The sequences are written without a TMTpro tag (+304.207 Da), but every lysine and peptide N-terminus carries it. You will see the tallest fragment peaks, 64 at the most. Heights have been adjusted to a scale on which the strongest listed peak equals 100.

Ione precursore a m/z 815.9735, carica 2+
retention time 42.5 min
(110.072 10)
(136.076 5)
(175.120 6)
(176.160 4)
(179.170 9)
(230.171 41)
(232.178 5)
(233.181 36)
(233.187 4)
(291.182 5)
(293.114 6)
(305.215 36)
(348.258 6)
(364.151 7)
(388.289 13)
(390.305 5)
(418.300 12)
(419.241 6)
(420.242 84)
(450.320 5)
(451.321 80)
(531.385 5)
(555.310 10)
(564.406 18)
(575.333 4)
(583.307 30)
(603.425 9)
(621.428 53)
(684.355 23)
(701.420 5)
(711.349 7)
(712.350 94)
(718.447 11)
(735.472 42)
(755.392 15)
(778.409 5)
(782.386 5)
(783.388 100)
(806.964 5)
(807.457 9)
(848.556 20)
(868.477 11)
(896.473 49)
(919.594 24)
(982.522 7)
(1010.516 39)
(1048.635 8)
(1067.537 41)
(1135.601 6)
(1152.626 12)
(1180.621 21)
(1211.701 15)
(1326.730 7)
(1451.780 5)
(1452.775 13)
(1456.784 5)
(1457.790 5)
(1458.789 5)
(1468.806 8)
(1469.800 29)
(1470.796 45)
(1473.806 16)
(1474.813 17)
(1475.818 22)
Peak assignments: 451.321 y1 +K, 564.406 y2 +L, 621.428 y3 +G, 735.472 y4 +N, 848.556 y5 +L, 919.594 y6 +A, 1048.635 y7 +E, 1211.701 y8 +Y, 420.242 b1 +D, 583.307 b2 +Y, 712.350 b3 +E, 783.388 b4 +A, 896.473 b5 +L, 1010.516 b6 +N, 1067.537 b7 +G, 1180.621 b8 +L, 718.447 y4-NH3, 555.310 a2, 684.355 a3, 755.392 a4, 868.477 a5, 982.522 a6, 1152.626 a8, 806.964 prec-H2O 2+, 807.457 prec-NH3 2+, 293.114 internal YE, 364.151 internal YEA, 136.076 immonium Y, 305.215 intact tag
Best candidate: DYEALNGLK - 99%
Modified residues: only the fixed ones | Formula: C61[13C]14H121N13[15N]4O22 | Precursor error: +6.2 ppm | Intensity explained: 69% | Backbone bonds with an ion: 8 of 8 | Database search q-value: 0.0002 | Precursor neutral mass: 1629.932 Da | Residues whose order the peaks leave open: none

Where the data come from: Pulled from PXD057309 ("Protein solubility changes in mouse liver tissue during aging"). Species sampled: Mus musculus. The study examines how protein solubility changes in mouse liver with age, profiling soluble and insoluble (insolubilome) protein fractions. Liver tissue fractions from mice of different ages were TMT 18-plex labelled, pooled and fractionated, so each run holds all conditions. Sample details: run type: fraction series; material: liver; fraction: 40. Protease used: trypsin. Acquisition: HCD on Orbitrap Exploris 480.